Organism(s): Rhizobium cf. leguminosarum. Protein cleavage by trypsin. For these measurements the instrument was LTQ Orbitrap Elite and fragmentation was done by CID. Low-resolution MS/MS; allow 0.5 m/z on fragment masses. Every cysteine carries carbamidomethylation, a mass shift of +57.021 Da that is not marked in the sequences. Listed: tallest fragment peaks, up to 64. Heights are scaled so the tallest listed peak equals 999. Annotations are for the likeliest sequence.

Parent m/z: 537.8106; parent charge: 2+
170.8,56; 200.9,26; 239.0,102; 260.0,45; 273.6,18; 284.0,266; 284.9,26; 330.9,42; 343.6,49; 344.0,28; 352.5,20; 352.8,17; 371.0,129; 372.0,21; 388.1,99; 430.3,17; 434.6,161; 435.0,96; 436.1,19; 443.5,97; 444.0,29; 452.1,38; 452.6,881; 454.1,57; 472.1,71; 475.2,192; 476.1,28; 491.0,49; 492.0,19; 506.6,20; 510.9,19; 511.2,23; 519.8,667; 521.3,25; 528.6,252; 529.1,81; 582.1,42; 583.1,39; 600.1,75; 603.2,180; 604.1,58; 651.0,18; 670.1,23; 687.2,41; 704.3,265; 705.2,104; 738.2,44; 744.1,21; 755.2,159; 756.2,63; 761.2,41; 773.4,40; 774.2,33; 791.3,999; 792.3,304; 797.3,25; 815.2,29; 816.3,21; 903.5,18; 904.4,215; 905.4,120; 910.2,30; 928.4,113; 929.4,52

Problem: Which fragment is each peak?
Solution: y2 +LK at 260.0, y3 +A at 330.9, y4 +G at 388.1, y5 +S at 475.2, y6 +Q at 603.2, y7 +T at 704.3, y8 +S at 791.3, y9 +I at 904.4, y9^2+ at 452.6, b3 +GLI at 284.0, b4 +S at 371.0, b5 +T at 472.1, b6 +Q at 600.1, b8 +SG at 744.1, b9 +A at 815.2, b10 +L at 928.4, b5-H2O at 454.1, b6-H2O at 582.1, b7-NH3 at 670.1, b9-H2O at 797.3, precursor-H2O^2+ at 528.6, b4 isotope at 372.0, y5 isotope at 476.1, y6 isotope at 604.1, y7 isotope at 705.2, y8 isotope at 792.3, y9 isotope at 905.4, b10 isotope at 929.4

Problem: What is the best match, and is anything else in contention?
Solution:
1) GLISTQSGALK, probability 99%